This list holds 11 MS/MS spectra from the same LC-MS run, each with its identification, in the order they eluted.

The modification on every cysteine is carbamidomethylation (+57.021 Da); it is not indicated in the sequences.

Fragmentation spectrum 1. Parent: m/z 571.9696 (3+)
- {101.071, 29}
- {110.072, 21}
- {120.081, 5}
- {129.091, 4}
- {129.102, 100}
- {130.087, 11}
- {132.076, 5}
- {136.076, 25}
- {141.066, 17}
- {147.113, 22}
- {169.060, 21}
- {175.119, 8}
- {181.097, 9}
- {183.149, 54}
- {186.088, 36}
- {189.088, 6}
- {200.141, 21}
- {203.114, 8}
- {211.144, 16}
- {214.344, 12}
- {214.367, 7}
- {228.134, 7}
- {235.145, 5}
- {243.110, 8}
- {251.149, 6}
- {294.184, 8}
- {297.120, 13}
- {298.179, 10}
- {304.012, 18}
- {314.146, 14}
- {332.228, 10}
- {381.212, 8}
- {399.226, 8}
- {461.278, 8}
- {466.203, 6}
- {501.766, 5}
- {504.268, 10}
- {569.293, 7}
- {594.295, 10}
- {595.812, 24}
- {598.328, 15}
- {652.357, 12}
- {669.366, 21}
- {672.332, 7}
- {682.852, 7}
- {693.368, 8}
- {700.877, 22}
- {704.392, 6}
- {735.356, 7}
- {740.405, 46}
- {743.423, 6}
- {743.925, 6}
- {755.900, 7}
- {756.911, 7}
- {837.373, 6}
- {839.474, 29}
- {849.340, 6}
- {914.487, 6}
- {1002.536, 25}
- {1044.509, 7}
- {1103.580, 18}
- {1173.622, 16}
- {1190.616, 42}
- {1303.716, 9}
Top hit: ANQPISTYVAAHEGKK (almost certain)
Modified residues: none; Residues whose order the peaks leave open: A1-N2, G14-K15
Ions assigned:
101.071,immonium Q
110.072,immonium H
129.102,y1-H2O
130.087,y1-NH3
136.076,immonium Y
147.113,y1
169.060,b2-NH3
183.149,internal-PI-CO
186.088,b2
189.088,internal-ST
211.144,internal-PI
243.110,internal-NQ
297.120,b3-NH3
314.146,b3
332.228,y3
399.226,internal-PIST
461.278,y4
501.766,y9++
594.295,b6-NH3
595.812,y11++
598.328,y5
652.357,y12++
669.366,y6
700.877,y13++
740.405,y7
755.900,y14-H2O++
839.474,y8
1002.536,y9
1103.580,y10
1190.616,y11
1303.716,y12

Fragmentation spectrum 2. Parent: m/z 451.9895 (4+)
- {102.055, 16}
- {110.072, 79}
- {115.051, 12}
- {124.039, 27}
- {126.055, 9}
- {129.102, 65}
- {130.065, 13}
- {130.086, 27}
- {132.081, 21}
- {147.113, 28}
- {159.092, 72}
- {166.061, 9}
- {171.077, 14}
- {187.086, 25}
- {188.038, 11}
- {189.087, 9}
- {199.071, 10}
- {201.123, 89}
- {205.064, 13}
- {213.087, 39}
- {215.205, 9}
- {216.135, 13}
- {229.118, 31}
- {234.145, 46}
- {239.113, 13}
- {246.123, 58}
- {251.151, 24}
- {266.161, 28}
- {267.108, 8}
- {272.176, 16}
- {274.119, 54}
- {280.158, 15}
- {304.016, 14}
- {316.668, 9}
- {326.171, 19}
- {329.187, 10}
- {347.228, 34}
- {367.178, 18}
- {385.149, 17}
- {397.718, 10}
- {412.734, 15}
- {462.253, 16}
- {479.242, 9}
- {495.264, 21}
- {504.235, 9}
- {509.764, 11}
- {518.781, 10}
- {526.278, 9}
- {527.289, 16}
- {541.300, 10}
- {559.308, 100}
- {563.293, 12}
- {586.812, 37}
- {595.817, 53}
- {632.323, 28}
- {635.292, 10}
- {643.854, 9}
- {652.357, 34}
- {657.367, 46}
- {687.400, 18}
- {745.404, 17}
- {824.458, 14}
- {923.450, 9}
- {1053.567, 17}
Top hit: VESWIHTQHKPDISK (almost certain)
Modified residues: none; Residues whose order the peaks leave open: V1-E2, T7-Q8
Ions assigned:
102.055,immonium E
110.072,immonium H
129.102,y1-H2O
130.086,y1-NH3
147.113,y1
159.092,immonium W
201.123,a2
213.087,internal-PD
216.135,y2-H2O
229.118,b2
234.145,y2
239.113,internal-HT
246.123,internal-SW-CO
251.151,internal-IH
266.161,internal-HK
274.119,internal-SW
280.158,y5++
326.171,internal-PDI
347.228,y3
412.734,y7++
462.253,y4
495.264,internal-TQHK
518.781,y9-NH3++
526.278,y13+++
527.289,y9++
541.300,y5-H2O
559.308,y5
586.812,y10-H2O++
595.817,y10++
643.854,y11-NH3++
652.357,y11++
687.400,y6
745.404,y12++
824.458,y7
1053.567,y9

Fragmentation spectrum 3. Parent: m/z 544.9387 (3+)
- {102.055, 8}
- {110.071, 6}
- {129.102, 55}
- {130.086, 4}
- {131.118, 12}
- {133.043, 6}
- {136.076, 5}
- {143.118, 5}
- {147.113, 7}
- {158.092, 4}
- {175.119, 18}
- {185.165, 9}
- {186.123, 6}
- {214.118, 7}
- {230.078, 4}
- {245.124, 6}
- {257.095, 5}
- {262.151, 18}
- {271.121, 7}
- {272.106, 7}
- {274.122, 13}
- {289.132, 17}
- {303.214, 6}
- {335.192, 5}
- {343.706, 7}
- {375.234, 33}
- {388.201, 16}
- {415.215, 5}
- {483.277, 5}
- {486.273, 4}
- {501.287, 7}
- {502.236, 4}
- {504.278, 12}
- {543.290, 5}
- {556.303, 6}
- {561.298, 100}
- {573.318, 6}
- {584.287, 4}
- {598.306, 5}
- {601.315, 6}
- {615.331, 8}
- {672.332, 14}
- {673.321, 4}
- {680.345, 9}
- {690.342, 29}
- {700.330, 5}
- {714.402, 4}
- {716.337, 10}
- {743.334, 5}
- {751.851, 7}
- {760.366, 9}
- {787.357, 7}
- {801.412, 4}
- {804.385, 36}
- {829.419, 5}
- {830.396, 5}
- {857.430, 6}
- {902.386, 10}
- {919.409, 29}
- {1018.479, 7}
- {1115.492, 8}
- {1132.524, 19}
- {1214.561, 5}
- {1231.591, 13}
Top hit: ICKVNVDNEGELSR (almost certain)
Modified residues: only the fixed ones; Residues whose order the peaks leave open: none
Ions assigned:
102.055,immonium E
133.043,immonium C(cam)
158.092,y1-NH3
175.119,y1
186.123,internal-VN-CO
214.118,internal-VN
230.078,internal-DN
245.124,y2-NH3
262.151,y2
274.122,b2
289.132,internal-CK
375.234,y3
388.201,internal-CKV
415.215,b7++
483.277,b4-H2O
501.287,b4
504.278,y4
543.290,y5-H2O
561.298,y5
598.306,b5-NH3
615.331,b5
672.332,y6-H2O
673.321,y6-NH3
680.345,y12++
690.342,y6
714.402,b6
751.851,y13-NH3++
760.366,y13++
787.357,y7-NH3
804.385,y7
829.419,b7
902.386,y8-NH3
919.409,y8
1018.479,y9
1115.492,y10-NH3
1132.524,y10
1214.561,y11-NH3
1231.591,y11

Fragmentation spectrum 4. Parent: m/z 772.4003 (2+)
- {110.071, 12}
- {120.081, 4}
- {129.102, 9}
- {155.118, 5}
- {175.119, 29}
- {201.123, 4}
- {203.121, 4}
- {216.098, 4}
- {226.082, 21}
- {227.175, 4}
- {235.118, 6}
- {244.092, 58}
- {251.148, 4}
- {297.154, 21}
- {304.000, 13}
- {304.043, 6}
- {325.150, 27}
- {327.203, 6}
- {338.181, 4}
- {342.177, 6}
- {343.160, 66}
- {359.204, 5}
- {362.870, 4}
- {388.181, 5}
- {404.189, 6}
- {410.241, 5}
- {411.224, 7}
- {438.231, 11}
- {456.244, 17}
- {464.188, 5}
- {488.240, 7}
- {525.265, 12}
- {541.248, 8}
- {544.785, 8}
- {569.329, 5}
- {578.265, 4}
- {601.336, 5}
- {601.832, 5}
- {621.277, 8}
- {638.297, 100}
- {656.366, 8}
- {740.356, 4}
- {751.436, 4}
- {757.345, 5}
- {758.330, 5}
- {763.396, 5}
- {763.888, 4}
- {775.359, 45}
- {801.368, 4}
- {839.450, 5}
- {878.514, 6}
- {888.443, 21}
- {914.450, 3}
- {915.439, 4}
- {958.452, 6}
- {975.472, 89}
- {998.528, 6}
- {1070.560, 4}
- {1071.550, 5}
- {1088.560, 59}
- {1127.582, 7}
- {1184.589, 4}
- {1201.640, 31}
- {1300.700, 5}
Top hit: ENVLISLHPHNDR (almost certain)
Modified residues: none; Residues whose order the peaks leave open: E1-N2, N11-D12
Ions assigned:
110.071,immonium H
175.119,y1
201.123,internal-IS
216.098,a2
226.082,b2-H2O
227.175,internal-LI
235.118,internal-HP
244.092,b2
251.148,internal-LH
325.150,b3-H2O
327.203,internal-NVL
338.181,internal-SLH
343.160,b3
388.181,y6++
404.189,y3
438.231,b4-H2O
456.244,b4
464.188,internal-PHND
488.240,y8++
541.248,y4
544.785,y9++
569.329,b5
621.277,y5-NH3
638.297,y5
656.366,b6
751.436,b7-H2O
757.345,y6-H2O
758.330,y6-NH3
763.396,precursor-H2O++
763.888,precursor-NH3++
775.359,y6
888.443,y7
958.452,y8-NH3
975.472,y8
1088.560,y9
1201.640,y10
1300.700,y11

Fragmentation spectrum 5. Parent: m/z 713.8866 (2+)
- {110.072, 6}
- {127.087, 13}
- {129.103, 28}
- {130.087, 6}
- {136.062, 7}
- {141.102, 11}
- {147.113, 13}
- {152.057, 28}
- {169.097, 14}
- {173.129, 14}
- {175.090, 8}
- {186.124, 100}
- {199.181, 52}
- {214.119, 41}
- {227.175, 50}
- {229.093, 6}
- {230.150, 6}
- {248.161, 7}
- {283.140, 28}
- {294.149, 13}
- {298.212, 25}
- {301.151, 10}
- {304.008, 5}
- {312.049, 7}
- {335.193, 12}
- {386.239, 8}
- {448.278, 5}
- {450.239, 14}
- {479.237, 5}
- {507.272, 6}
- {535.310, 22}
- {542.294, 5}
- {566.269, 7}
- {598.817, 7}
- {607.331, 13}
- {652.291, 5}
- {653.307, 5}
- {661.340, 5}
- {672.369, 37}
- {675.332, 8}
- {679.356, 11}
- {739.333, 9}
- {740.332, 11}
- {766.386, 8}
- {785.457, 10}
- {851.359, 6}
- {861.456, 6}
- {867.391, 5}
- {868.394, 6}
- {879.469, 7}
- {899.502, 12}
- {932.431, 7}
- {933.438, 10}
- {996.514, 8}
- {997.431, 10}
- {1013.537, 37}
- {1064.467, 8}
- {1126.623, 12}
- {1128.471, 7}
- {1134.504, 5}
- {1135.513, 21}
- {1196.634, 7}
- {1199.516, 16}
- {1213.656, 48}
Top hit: NVSINNIHSLSTK (almost certain)
Modified residues: none; Residues whose order the peaks leave open: N1-V2
Ions assigned:
110.072,immonium H
129.103,y1-H2O
130.087,y1-NH3
147.113,y1
186.124,a2
214.119,b2
229.093,internal-NN
230.150,y2-H2O
248.161,y2
283.140,b3-H2O
301.151,b3
335.193,y3
448.278,y4
479.237,internal-NNIH
507.272,y9++
535.310,y5
598.817,y11-NH3++
607.331,y11++
672.369,y6
785.457,y7
899.502,y8
996.514,y9-NH3
1013.537,y9
1126.623,y10
1196.634,y11-NH3
1213.656,y11
Probable co-eluting peptide: ILAMEQSSDGVM(ox)K, 2+, precursor 712.84. Ions: b2 227.175, y2 294.149, b3 298.212, y4 450.239, y7 739.333, y8 867.391

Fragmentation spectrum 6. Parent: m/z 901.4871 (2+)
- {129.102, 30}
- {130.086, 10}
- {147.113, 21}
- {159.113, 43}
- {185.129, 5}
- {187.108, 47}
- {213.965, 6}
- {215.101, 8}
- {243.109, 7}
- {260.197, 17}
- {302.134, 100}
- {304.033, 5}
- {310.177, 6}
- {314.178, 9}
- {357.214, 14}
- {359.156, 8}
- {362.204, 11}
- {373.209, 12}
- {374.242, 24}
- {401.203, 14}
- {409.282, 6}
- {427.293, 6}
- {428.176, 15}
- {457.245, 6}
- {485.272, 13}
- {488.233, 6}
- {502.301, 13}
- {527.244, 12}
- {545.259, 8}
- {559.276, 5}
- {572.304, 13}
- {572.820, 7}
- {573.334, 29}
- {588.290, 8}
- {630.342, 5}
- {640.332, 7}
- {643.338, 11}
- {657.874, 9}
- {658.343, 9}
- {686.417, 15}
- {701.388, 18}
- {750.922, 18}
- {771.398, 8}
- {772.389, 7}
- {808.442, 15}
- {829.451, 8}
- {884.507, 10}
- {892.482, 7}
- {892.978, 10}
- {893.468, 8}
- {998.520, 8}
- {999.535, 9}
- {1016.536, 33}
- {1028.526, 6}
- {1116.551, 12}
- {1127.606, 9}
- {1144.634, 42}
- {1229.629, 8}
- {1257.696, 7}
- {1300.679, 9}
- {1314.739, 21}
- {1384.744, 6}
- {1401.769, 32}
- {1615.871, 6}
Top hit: SVDVSGIKDSQLAQNLK (almost certain)
Modified residues: none; Residues whose order the peaks leave open: S1-V2, D9-Q11
Ions assigned:
129.102,y1-H2O
130.086,y1-NH3
147.113,y1
159.113,a2
185.129,internal-LA
187.108,b2
215.101,internal-VD
243.109,internal-QN
260.197,y2
302.134,b3
357.214,y3-NH3
359.156,internal-DVSG
373.209,a4
374.242,y3
401.203,b4
485.272,y4-NH3
488.233,b5
502.301,y4
527.244,b6-H2O
545.259,b6
572.820,y10++
573.334,y5
630.342,a7
640.332,b7-H2O
657.874,y12++
658.343,b7
686.417,y6
701.388,y13++
750.922,y14++
808.442,y15++
892.482,precursor-H2O++
892.978,precursor-NH3++
998.520,y9-H2O
1016.536,y9
1116.551,b11
1127.606,y10-NH3
1144.634,y10
1229.629,b12
1300.679,b13
1314.739,y12
1384.744,y13-NH3
1401.769,y13
1615.871,y15

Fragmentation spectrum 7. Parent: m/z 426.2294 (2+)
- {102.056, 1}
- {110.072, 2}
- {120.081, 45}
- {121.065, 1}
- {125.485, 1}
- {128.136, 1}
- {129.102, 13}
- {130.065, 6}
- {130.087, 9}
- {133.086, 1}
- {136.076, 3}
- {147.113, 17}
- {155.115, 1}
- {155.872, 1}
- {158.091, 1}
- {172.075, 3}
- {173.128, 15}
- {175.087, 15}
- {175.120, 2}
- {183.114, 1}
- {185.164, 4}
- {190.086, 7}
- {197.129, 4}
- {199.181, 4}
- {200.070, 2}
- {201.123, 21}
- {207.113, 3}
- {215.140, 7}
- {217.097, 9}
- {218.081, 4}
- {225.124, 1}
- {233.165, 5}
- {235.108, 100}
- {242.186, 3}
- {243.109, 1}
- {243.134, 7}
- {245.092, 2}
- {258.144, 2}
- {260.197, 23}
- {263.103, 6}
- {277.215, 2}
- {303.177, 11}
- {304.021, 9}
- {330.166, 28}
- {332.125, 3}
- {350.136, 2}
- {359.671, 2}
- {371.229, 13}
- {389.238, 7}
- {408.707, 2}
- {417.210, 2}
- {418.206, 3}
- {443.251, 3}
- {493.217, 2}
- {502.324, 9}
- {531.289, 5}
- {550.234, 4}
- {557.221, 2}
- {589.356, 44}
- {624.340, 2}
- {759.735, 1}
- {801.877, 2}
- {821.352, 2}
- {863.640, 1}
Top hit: DFSLEIK (almost certain)
Modified residues: none; Residues whose order the peaks leave open: D1-F2
Ions assigned:
102.056,immonium E
120.081,immonium F
129.102,y1-H2O
130.087,y1-NH3
147.113,y1
173.128,internal-SL-CO
183.114,internal-SL-H2O
201.123,internal-SL
215.140,internal-LE-CO
225.124,internal-LE-H2O
235.108,a2
242.186,y2-H2O
243.134,internal-LE
245.092,b2-H2O
260.197,y2
263.103,b2
330.166,internal-SLE
332.125,b3-H2O
350.136,b3
371.229,y3-H2O
389.238,y3
443.251,internal-SLEI
502.324,y4
589.356,y5

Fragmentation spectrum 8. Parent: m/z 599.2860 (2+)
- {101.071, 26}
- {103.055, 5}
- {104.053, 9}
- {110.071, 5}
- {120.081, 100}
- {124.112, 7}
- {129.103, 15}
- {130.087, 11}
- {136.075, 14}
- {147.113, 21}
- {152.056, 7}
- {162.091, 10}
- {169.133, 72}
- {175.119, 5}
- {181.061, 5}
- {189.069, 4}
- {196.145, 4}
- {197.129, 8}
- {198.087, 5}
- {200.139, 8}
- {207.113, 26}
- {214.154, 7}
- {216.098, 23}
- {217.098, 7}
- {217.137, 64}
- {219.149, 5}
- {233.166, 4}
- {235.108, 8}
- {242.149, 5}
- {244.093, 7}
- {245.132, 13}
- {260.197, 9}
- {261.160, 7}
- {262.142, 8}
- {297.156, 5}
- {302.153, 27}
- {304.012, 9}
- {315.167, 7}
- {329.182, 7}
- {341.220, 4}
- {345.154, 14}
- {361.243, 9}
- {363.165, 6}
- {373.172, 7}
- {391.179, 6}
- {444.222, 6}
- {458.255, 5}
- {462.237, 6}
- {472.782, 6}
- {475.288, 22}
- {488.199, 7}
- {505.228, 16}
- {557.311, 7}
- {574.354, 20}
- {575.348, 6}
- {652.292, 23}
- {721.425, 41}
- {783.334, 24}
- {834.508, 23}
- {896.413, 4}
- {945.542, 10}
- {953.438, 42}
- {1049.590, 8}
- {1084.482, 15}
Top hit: IMGLMFNEDK (almost certain)
Modified residues: none; Residues whose order the peaks leave open: none
Ions assigned:
104.053,immonium M
120.081,immonium F
129.103,y1-H2O
130.087,y1-NH3
147.113,y1
189.069,internal-MG
216.098,internal-NE-CO
217.137,a2
244.093,internal-NE
245.132,b2
262.142,y2
302.153,b3
373.172,y3-H2O
391.179,y3
488.199,y4-NH3
505.228,y4
652.292,y5
783.334,y6
896.413,y7
953.438,y8
1084.482,y9
Probable co-eluting peptide: FSQLFVNTLK, 2+, precursor 598.84. Ions: b2 235.108, y2 260.197, y3 361.243, b3 363.165, y4 475.288, y5 574.354, y6 721.425, y7 834.508

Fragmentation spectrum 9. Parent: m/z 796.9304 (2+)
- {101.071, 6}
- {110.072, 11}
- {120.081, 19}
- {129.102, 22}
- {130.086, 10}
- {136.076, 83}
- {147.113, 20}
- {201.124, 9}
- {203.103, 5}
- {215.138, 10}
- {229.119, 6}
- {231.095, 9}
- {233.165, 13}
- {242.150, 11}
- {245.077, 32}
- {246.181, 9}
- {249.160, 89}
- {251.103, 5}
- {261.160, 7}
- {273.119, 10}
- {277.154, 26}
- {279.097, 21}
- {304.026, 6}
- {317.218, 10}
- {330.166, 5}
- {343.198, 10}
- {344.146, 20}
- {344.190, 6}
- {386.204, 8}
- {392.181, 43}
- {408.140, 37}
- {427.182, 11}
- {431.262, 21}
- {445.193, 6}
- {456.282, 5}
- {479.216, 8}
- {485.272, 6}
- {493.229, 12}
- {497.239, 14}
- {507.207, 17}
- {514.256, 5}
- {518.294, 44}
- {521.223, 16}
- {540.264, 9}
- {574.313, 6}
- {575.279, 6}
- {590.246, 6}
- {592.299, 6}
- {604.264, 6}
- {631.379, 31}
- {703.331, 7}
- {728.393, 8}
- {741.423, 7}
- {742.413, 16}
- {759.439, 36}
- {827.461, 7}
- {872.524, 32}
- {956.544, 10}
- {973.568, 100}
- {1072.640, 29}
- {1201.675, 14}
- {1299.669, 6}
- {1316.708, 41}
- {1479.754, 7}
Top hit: IYDEVTLQLSNAVK (almost certain)
Modified residues: none; Residues whose order the peaks leave open: none
Ions assigned:
101.071,immonium Q
129.102,y1-H2O
130.086,y1-NH3
136.076,immonium Y
147.113,y1
201.124,internal-VT
215.138,internal-TL
229.119,internal-EV
242.150,internal-LQ
245.077,internal-DE
246.181,y2
249.160,a2
251.103,internal-YD-CO
273.119,internal-SNA
277.154,b2
279.097,internal-YD
317.218,y3
330.166,internal-EVT
343.198,internal-TLQ
344.146,internal-DEV
386.204,internal-LSNA
392.181,b3
408.140,internal-YDE
431.262,y4
445.193,internal-DEVT
456.282,internal-TLQL
493.229,a4
507.207,internal-YDEV
518.294,y5
521.223,b4
631.379,y6
703.331,b6-H2O
741.423,y7-H2O
742.413,y7-NH3
759.439,y7
872.524,y8
956.544,y9-NH3
973.568,y9
1072.640,y10
1201.675,y11
1299.669,y12-NH3
1316.708,y12
1479.754,y13

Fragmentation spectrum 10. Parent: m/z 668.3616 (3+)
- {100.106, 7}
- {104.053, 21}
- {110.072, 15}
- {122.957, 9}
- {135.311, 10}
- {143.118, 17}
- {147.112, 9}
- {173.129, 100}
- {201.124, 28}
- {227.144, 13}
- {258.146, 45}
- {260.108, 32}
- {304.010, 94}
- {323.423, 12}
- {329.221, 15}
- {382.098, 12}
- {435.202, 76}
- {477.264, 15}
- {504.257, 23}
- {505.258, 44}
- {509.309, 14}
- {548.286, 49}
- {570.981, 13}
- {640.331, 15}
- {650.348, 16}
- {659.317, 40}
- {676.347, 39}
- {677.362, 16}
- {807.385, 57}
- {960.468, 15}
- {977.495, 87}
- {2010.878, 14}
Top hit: SLGVGLVESAIGLMQICQK (highly likely)
Modified residues: only the fixed ones; Residues whose order the peaks leave open: S1-L2, V4-I11, G12-L13, C17-Q18
Ions assigned:
104.053,immonium M
147.112,y1
173.129,a2
201.124,b2
258.146,b3
260.108,internal-MQ
435.202,y3
509.309,b6-H2O
548.286,y4
659.317,y5-NH3
676.347,y5
807.385,y6
960.468,y8-NH3
977.495,y8

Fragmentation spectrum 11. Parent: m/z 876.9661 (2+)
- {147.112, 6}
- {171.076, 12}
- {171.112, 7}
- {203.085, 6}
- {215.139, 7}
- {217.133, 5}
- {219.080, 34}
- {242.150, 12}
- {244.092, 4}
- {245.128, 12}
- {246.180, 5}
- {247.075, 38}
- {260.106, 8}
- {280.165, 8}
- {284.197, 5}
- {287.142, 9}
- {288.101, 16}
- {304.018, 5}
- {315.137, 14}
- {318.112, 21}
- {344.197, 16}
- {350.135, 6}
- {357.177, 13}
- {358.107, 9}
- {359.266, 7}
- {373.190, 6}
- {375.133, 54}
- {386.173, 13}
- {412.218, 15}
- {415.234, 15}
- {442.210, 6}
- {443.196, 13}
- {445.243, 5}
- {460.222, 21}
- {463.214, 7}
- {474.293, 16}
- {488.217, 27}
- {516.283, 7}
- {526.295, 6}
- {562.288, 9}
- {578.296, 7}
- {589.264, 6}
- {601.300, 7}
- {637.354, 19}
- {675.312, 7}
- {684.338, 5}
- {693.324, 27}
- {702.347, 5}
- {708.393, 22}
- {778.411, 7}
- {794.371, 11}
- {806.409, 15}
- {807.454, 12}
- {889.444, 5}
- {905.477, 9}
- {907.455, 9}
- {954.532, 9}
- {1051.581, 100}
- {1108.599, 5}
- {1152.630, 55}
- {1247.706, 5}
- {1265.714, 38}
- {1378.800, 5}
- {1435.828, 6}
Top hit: DMAGLLTPFVAYDLVK (almost certain)
Modified residues: none; Residues whose order the peaks leave open: D1-M2
Ions assigned:
147.112,y1
171.112,internal-GL
203.085,internal-MA
215.139,internal-LT
217.133,internal-PF-CO
219.080,a2
242.150,internal-AGL
245.128,internal-PF
246.180,y2
247.075,b2
260.106,internal-MAG
284.197,internal-GLL
318.112,b3
344.197,internal-PFV
350.135,internal-AYD
359.266,y3
373.190,internal-MAGL
375.133,b4
415.234,internal-PFVA
445.243,internal-TPFV
460.222,a5
474.293,y4
488.217,b5
526.295,y9++
578.296,internal-PFVAY
601.300,b6
637.354,y5
684.338,b7-H2O
693.324,internal-PFVAYD
702.347,b7
708.393,y6
807.454,y7
954.532,y8
1051.581,y9
1152.630,y10
1247.706,y11-H2O
1265.714,y11
1378.800,y12
1435.828,y13

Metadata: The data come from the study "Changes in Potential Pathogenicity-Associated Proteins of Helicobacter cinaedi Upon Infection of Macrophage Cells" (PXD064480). Organism of origin: Helicobacter cinaedi CCUG 18818 = ATCC BAA-847. The sample: strain: ATCC BAA-847. The peptides result from digestion with trypsin. Acquisition was done on Q Exactive HF.